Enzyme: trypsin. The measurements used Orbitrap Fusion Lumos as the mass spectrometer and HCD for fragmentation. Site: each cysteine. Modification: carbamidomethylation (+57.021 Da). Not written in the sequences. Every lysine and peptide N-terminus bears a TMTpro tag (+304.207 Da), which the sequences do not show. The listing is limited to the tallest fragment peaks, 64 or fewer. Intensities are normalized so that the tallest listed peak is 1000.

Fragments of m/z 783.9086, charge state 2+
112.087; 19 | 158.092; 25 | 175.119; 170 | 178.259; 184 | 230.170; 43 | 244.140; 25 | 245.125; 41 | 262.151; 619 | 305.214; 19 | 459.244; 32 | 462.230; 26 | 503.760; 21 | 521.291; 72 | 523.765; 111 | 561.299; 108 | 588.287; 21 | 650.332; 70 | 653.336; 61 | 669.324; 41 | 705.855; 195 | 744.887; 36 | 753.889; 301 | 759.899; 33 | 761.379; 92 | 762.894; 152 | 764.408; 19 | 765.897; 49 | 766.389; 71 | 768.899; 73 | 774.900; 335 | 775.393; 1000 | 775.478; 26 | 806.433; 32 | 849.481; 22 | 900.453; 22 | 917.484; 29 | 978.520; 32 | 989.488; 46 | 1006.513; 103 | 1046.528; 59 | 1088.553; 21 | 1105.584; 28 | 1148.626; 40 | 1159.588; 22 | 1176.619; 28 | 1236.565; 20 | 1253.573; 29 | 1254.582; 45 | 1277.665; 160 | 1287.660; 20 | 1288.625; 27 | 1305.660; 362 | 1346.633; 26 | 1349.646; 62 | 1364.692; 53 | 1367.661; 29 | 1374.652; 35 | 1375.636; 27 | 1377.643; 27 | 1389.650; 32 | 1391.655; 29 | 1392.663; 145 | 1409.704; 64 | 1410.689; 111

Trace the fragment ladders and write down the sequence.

The precursor m/z of 783.9086 at charge 2+ translates to a neutral mass of 1565.803 Da.

y series from the C-terminal end, starting value H2O + H+ (19.018):
y1 175.119: +156.101 = R
y2 262.151: +87.032 = S
y4 462.230: +200.079 = a gap that could be A + E
y5 561.299: +99.069 = V
y7 761.379: +200.080 = a gap that could be A + E
y8 917.484: +156.105 = R
y9 1046.528: +129.044 = E
Last y -> MH+ (whole peptide): 520.28 = a gap that could be D + T, or E + S, after taking off the terminal +304.21

b series, N-terminal residue first, counted from a proton (1.007):
b2 521.291: +520.284 = a gap that could be D + T, or E + S, after taking off the terminal +304.21
b3 650.332: +129.041 = E
b4 806.433: +156.101 = R
b6 1006.513: +200.080 = a gap that could be A + E
b7 1105.584: +99.071 = V
b8 1176.619: +71.035 = A
b9 1305.660: +129.041 = E
Whole peptide (MH+, less water) minus the last b ion: 243.14 = a gap that could be R + S

What the steps support is {520.284}ER{200.080}VAESR; they leave the rest open.

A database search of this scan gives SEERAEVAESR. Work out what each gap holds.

Gap 520.284 -> [+304.2071]-SE (520.282)
Gap 200.080 -> AE (200.080)
Total: 1565.797 Da calculated, 1565.803 Da from the precursor.

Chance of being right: 0.99
Marked peaks: 112.087 imm(R-NH3) | 158.092 y1-NH3 | 175.119 y1 | 244.140 y2-H2O | 245.125 y2-NH3 | 262.151 y2 | 305.214 tag ion | 459.244 y8++ | 462.230 y4 | 503.760 b6++ | 521.291 b2 | 523.765 y9++ | 561.299 y5 | 588.287 y10++ | 650.332 b3 | 653.336 b9++ | 761.379 y7 | 774.900 precursor-H2O++ | 775.393 precursor-NH3++ | 806.433 b4 | 900.453 y8-NH3 | 917.484 y8 | 978.520 a6 | 989.488 b6-NH3 | 1006.513 b6 | 1046.528 y9 | 1088.553 b7-NH3 | 1105.584 b7 | 1148.626 a8 | 1159.588 b8-NH3 | 1176.619 b8 | 1277.665 a9 | 1287.660 b9-H2O | 1288.625 b9-NH3 | 1305.660 b9